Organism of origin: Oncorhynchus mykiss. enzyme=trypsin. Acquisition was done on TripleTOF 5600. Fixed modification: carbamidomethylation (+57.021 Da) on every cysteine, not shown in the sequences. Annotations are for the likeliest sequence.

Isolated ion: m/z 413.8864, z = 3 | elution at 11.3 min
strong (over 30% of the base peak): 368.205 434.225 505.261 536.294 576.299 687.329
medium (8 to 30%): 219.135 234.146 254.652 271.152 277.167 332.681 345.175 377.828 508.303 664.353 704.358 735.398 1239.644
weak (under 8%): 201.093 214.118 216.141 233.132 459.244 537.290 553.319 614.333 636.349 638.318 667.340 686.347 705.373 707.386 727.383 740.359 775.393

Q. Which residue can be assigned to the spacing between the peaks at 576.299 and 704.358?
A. The gap amounts to 128.059; the matching residue is glutamine (Q) at residue mass 128.059.

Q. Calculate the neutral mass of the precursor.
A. That works out to 1238.637 Da: (m/z − 1.00728) × 3.

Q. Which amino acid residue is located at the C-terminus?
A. K (lysine).

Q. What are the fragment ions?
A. int AAA = 214.12; b5 2+ = 233.13; y2 = 234.15; b3 = 271.15; b7 2+ = 332.68; y3-H2O = 345.18; b4 = 368.21; y4 = 434.23; y5 = 505.26; a6 = 508.30; b6 = 536.29; y6 = 576.30; b7 = 664.35; y7-H2O = 686.35; y7-NH3 = 687.33; y7 = 704.36; b8 = 735.40; y8 = 775.39; parent = 1239.64

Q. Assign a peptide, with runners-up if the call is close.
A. GGRPPAQAAAESK [firm]